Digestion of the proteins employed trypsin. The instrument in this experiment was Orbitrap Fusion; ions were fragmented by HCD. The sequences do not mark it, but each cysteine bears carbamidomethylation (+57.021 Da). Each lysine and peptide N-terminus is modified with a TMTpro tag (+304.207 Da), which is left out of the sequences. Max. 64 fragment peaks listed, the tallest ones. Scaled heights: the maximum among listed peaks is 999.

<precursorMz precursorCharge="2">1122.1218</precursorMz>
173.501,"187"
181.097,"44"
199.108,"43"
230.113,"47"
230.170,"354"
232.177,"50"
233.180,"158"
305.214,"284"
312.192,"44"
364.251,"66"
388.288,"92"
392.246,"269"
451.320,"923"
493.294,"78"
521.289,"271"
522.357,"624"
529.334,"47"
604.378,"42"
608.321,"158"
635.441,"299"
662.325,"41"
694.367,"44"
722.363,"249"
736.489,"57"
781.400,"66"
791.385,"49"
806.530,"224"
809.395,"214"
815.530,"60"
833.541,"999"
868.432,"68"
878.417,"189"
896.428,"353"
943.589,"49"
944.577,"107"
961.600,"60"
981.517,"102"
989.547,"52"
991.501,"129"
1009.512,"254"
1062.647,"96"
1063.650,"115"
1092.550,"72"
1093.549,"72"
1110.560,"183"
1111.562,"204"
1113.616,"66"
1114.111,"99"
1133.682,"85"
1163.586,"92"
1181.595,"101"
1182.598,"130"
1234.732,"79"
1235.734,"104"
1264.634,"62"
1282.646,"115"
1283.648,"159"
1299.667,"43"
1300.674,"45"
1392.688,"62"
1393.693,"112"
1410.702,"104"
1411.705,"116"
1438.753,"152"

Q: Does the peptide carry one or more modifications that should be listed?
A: No modifications to list.

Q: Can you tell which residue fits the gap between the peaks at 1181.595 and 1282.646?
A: Difference 101.051, in line with threonine (T) (residue mass 101.048).

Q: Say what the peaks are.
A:
181.097: PT-H2O internal
199.108: PT internal
230.113: TQ internal
305.214: tag ion
312.192: PTL internal
364.251: a1
392.246: b1
451.320: y1
493.294: a2
521.289: b2
522.357: y2
608.321: b3
635.441: y3
694.367: a4
722.363: b4
736.489: y4
781.400: a5
791.385: b5-H2O
809.395: b5
815.530: y5-H2O
833.541: y5
868.432: a6
878.417: b6-H2O
896.428: b6
943.589: y6-H2O
944.577: y6-NH3
961.600: y6
981.517: a7
991.501: b7-H2O
1009.512: b7
1062.647: y7
1063.650: y7 iso1
1092.550: b8-H2O
1093.549: b8-H2O iso1
1110.560: b8
1111.562: b8 iso1
1113.616: p-NH3(2+)
1114.111: p-NH3(2+) iso1
1133.682: y8
1163.586: b9-H2O
1181.595: b9
1182.598: b9 iso1
1234.732: y9
1235.734: y9 iso1
1264.634: b10-H2O
1282.646: b10
1283.648: b10 iso1
1392.688: b11-H2O
1410.702: b11
1411.705: b11 iso1

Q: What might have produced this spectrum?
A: SESNSSITATQPTLAK [firm, 99%]

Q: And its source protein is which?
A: Dystonin (Dst, A0A8I5ZQD4), residues 7455 to 7470 (shared; other genes: 1).

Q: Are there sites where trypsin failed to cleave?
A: Count: 0.

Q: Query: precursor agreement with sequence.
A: m/z calculated: 1122.1224. Resulting error: -0.5 ppm.

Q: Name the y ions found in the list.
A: y1, y2, y3, y4, y5, y6, y7, y8 and y9.